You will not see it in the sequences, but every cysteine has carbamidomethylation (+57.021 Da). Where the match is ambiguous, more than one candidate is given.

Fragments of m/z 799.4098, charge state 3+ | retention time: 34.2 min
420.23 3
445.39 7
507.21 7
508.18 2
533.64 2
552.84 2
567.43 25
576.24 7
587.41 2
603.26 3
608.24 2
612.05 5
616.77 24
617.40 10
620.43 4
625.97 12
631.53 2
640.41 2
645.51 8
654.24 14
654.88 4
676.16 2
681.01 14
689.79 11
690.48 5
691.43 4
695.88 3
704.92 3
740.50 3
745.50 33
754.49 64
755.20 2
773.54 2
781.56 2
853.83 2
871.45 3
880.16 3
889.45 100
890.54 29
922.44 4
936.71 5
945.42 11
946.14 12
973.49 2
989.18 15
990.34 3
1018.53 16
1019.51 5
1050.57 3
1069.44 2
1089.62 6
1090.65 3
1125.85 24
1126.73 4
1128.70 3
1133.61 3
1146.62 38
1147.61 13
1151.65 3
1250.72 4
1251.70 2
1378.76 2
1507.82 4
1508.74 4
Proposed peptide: TDAELAHLAQTVGAEPTAISCIK
Confidence in the match: very strong, 99%
Molecular formula: C102H170N28O36S
Calculated mass: 2395.2053 Da
Bond coverage: 12 of 22
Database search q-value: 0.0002
Taxon: Mycobacterium tuberculosis
Observed mass: 2395.208 Da
Order not fixed by the main ion series: T1-L8, P16-A18, C21-I22
Annotation:
* 889.45 = y8
* 754.49 = b15 2+
* 1146.62 = y11
* 745.50 = b15-H2O 2+
* 890.54 = y8 isotope
* 567.43 = b11-H2O 2+
* 616.77 = b12-H2O 2+
* 1125.85 = b22 2+
* 1018.53 = y9
* 989.18 = b20 2+
* 681.01 = b14-H2O 2+
* 654.24 = b13 2+
* 1147.61 = y11 isotope
* 625.97 = b12 2+
* 945.42 = b19 2+
* 689.79 = b14 2+
* 576.24 = b11 2+
* 507.21 = y4
* 445.39 = y8 2+
* 1089.62 = y10
* 1019.51 = y9 isotope
* 1508.74 = b15 isotope
* 1507.82 = b15
* 620.43 = y5
* 1250.72 = b12
* 922.44 = b9
* 1050.57 = b10
* 420.23 = y3
* 1151.65 = b11
* 871.45 = y8-H2O
* 1251.70 = b12 isotope
* 508.18 = y4 isotope
* 773.54 = y15 2+
* 1378.76 = b14

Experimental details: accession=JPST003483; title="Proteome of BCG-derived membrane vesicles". The specimen is from Mycobacterium tuberculosis variant bovis BCG. The proteomes of membrane vesicles (extracellular vesicles) from Mycobacterium bovis BCG were compared between two culture conditions: static culture in Sauton's medium, used for vaccine production, and planktonic culture in Mueller-Hinton II broth. Two samples came from each condition. Sample details: strain: BCG; material: membrane vesicles; extract: SDS-PAGE in-gel tryptic digest. Protein cleavage by trypsin. Source instrument: LTQ Orbitrap Velos Pro. Fragments were measured at unit resolution, so match them within 0.5 m/z.